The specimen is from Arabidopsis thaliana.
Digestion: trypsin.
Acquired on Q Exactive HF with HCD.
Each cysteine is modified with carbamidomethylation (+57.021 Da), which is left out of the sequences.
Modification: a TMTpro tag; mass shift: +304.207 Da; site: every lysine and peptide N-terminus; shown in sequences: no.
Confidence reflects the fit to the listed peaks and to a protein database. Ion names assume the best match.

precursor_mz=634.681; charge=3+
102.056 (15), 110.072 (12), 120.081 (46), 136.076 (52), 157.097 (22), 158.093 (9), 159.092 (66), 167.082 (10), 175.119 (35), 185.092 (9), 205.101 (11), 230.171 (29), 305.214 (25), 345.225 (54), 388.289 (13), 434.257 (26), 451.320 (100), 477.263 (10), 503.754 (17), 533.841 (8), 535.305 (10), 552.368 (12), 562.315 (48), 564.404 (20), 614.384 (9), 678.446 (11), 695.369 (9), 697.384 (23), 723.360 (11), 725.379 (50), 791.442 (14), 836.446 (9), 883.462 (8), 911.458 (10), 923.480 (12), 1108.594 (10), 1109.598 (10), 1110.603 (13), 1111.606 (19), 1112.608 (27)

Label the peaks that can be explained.
| m/z | ion |
|---|---|
| 451.320 | y1 +K |
| 564.404 | y2 +L |
| 678.446 | y3 +N |
| 434.257 | b1 +E |
| 562.315 | b2 +Q |
| 725.379 | b3 +Y |
| 911.458 | b4 +W |
| 697.384 | a3 |
| 883.462 | a4 |
| 157.097 | internal-PS-CO |
| 167.082 | internal-PS-H2O |
| 185.092 | internal-PS |
| 102.056 | immonium E |
| 136.076 | immonium Y |
| 159.092 | immonium W |
| 305.214 | tag ion |

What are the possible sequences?
EQYWPSENLK (99%)